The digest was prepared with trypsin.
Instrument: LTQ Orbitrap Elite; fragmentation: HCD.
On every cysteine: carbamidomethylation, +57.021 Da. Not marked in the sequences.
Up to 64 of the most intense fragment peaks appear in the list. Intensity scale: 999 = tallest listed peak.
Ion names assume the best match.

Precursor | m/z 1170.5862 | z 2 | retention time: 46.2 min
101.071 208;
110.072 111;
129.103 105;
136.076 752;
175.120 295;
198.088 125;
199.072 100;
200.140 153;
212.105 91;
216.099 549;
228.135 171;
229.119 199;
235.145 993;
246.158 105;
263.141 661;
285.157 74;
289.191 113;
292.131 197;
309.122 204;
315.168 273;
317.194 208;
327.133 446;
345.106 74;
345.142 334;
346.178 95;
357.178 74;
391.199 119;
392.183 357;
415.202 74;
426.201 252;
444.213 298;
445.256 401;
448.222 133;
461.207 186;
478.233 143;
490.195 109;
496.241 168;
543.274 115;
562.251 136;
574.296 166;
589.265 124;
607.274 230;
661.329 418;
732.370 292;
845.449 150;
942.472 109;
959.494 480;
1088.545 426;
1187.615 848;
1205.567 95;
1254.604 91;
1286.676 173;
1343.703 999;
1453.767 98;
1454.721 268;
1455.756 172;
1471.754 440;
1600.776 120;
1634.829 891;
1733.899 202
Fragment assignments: 175.120 y1 +R, 246.158 y2 +A, 317.194 y3 +A, 445.256 y4 +Q, 574.296 y5 +E, 661.329 y6 +S, 732.370 y7 +A, 845.449 y8 +L, 959.494 y9 +N, 1088.545 y10 +E, 1187.615 y11 +V, 1286.676 y12 +V, 1343.703 y13 +G, 1471.754 y14 +Q, 1634.829 y15 +Y, 1733.899 y16 +V, 263.141 b2 +YV, 392.183 b3 +E, 607.274 b5 +SQ, 942.472 y9-NH3, 1453.767 y14-H2O, 1454.721 y14-NH3, 461.207 b4-H2O, 589.265 b5-H2O, 235.145 a2, 198.088 internal-SQ-H2O, 200.140 internal-QV-CO, 216.099 internal-SQ, 228.135 internal-QV, 229.119 internal-VE, 285.157 internal-QGV, 292.131 internal-YQ, 315.168 internal-SQV, 327.133 internal-ESQ-H2O, 345.142 internal-ESQ, 357.178 internal-ENL, 391.199 internal-QVY, 444.213 internal-VESQ, 448.222 internal-VYQG, 478.233 internal-SQVY, 101.071 immonium Q, 136.076 immonium Y
Hits:
1. YVESQVYQGVVENLASEQAAR (99%)
Monoisotopic mass: 2339.1394 Da; Mass error: +7.9 ppm; Explained intensity: 86%; Cleavages seen: 18 of 20; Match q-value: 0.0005; Observed mass: 2339.158 Da; Stretches of unproven order: Y1-V2, S4-Q5